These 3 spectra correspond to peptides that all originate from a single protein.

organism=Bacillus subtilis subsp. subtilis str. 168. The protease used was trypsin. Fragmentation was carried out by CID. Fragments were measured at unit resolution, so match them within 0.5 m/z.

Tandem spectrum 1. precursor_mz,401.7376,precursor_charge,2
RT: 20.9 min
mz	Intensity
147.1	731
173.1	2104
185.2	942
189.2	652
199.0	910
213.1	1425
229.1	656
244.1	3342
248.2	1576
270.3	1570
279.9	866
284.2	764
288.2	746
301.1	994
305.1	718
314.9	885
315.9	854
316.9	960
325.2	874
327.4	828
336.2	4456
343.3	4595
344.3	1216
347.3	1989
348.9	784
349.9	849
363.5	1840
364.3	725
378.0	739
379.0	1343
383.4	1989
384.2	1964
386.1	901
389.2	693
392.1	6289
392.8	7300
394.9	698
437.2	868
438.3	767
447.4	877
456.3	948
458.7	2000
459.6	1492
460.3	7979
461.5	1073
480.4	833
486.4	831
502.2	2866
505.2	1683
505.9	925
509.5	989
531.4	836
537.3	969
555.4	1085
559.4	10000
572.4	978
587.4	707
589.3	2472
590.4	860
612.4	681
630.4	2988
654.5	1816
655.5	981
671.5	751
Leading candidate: DGAVLVTK
Reliability: 99%
Assignments: y1+ +K 147.1, y2+ +T 248.2, y3+ +V 347.3, y4+ +L 460.3, y5+ +V 559.4, y6+ +A 630.4, b2+ +DG 173.1, b3+ +A 244.1, b4+ +V 343.3, b5+ +L 456.3, b6+ +V 555.4, y6-H2O+ 612.4, b4-H2O+ 325.2, prec-H2O++ 392.8, y4+ M+1 461.5

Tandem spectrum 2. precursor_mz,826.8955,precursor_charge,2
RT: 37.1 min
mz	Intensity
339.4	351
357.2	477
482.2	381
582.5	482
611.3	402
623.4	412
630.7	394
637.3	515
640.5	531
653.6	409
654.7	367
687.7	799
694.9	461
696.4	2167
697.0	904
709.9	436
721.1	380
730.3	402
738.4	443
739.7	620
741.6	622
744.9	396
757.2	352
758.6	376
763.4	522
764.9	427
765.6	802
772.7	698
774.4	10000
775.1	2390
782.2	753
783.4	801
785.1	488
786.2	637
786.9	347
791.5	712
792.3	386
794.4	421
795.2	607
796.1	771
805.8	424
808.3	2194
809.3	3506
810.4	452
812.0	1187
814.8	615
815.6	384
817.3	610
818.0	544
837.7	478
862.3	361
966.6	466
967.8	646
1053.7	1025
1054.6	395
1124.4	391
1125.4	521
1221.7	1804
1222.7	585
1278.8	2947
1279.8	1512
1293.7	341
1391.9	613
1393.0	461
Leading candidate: C[+57.0215]TIGPASESIEM[+15.9949]LTK
Reliability: 99%
Assignments: y5+ 637.3, y7+ +SI 837.7, y8+ +E 966.6, y9+ +S 1053.7, y11+ +PA 1221.7, y12+ +G 1278.8, y13+ +I 1391.9, y13++ 696.4, b3-H2O+ 357.2, b6-H2O+ 582.5, prec-H2O++ 818.0, y9+ M+1 1054.6, y11+ M+1 1222.7, y12+ M+1 1279.8, y13+ M+1 1393.0

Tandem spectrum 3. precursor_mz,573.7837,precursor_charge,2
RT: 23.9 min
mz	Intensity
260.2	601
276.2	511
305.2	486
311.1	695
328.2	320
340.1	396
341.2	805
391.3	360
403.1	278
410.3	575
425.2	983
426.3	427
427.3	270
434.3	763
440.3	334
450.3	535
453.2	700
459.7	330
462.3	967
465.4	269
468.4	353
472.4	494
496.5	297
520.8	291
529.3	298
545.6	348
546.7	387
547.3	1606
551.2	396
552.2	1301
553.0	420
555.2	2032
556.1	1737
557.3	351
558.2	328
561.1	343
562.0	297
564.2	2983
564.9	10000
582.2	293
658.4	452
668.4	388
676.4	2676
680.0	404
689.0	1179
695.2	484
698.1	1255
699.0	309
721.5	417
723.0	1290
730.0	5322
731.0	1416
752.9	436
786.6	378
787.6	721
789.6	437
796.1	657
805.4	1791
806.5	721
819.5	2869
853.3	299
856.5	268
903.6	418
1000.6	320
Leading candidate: ENGGIELETGK
Reliability: 99%
Assignments: y3+ +TGK 305.2, y4+ +E 434.3, y5+ +L 547.3, y6+ +E 676.4, y7+ +I 789.6, y9+ +GG 903.6, y5-H2O+ 529.3, y6-H2O+ 658.4, b4-H2O+ 340.1, b4-NH3+ 341.2, b5-H2O+ 453.2, prec-H2O++ 564.9

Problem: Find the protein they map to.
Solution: Pyruvate kinase (pyk, P80885).

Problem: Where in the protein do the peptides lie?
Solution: CTIGPASESIEMLTK (8-22), ENGGIELETGK (78-88), DGAVLVTK (506-513).

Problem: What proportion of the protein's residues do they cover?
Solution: The protein has 585 residues and they cover 34 of them (6%).